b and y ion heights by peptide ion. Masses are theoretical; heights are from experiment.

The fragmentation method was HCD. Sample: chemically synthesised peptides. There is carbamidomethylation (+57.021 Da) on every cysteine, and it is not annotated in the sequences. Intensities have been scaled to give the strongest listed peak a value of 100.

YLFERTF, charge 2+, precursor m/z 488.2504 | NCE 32
166.086[1%] [y(1)+]
277.155[7%] [b(2)+]
423.235[7%] [y(3)+]
552.278[18%] [y(4)+]
699.346[100%] [y(5)+]
812.430[23%] [y(6)+]

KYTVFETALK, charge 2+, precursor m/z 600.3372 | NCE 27
147.113[27%] [y(1)+]
260.197[11%] [y(2)+]
292.166[20%] [b(2)+]
331.234[4%] [y(3)+]
393.213[5%] [b(3)+]
432.282[12%] [y(4)+]
492.282[4%] [b(4)+]
527.284[2%] [b(9)++]
561.324[9%] [y(5)+]
708.393[28%] [y(6)+]
768.393[5%] [b(6)+]
807.461[26%] [y(7)+]
869.440[4%] [b(7)+]
908.509[100%] [y(8)+]
940.477[16%] [b(8)+]
1053.562[21%] [b(9)+]
1071.572[86%] [y(9)+]

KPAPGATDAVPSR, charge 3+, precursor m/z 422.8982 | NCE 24
175.119[4%] [y(1)+]
180.106[16%] [y(3)++]
226.155[2%] [b(2)+]
229.640[2%] [y(4)++]
262.151[3%] [y(2)+]
297.192[3%] [b(3)+]
312.179[2%] [b(7)++]
359.204[100%] [y(3)+]
369.693[6%] [b(8)++]
373.196[1%] [y(7)++]
405.211[11%] [b(9)++]
451.266[4%] [b(5)+]
454.745[4%] [b(10)++]
458.272[13%] [y(4)+]
522.303[13%] [b(6)+]
529.309[12%] [y(5)+]
623.351[4%] [b(7)+]
644.336[10%] [y(6)+]
738.378[12%] [b(8)+]
809.415[35%] [b(9)+]
908.484[4%] [b(10)+]

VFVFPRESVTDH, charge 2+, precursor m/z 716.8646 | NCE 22
156.077[89%] [y(1)+]
247.144[50%] [b(2)+]
271.104[26%] [y(2)+]
346.213[41%] [b(3)+]
372.151[23%] [y(3)+]
470.728[11%] [y(8)++]
471.220[8%] [y(4)+]
493.281[10%] [b(4)+]
544.262[38%] [y(9)++]
558.252[7%] [y(5)+]
593.796[44%] [y(10)++]
667.330[31%] [y(11)++]
875.477[8%] [b(7)+]
940.448[72%] [y(8)+]
1061.578[29%] [b(9)+]
1087.517[43%] [y(9)+]
1162.625[27%] [b(10)+]
1186.585[29%] [y(10)+]
1277.652[100%] [b(11)+]

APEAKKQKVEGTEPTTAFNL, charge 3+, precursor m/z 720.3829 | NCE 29
132.102[17%] [y(1)+]
169.097[8%] [b(2)+]
246.145[35%] [y(2)+]
298.140[14%] [b(3)+]
369.177[11%] [b(4)+]
393.213[4%] [y(3)+]
497.272[8%] [b(5)+]
625.367[5%] [b(6)+]
698.875[51%] [b(13)++]
747.402[5%] [b(14)++]
753.425[4%] [b(7)+]
797.925[18%] [b(15)++]
848.449[33%] [b(16)++]
883.968[100%] [b(17)++]
957.502[35%] [b(18)++]
1014.523[12%] [b(19)++]
1396.743[9%] [b(13)+]

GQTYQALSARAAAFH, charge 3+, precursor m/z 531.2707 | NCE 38
156.077[100%] [y(1)+]
186.087[23%] [b(2)+]
287.135[5%] [b(3)+]
303.145[9%] [y(2)+]
374.182[2%] [y(3)+]
415.717[5%] [y(8)++]
472.259[6%] [y(9)++]
507.778[12%] [y(10)++]
516.257[1%] [y(5)+]
571.807[7%] [y(11)++]
653.339[3%] [y(12)++]
672.358[1%] [y(6)+]
703.862[2%] [y(13)++]
743.395[2%] [y(7)+]
830.427[9%] [y(8)+]
943.511[7%] [y(9)+]
1014.548[10%] [y(10)+]
1142.607[4%] [y(11)+]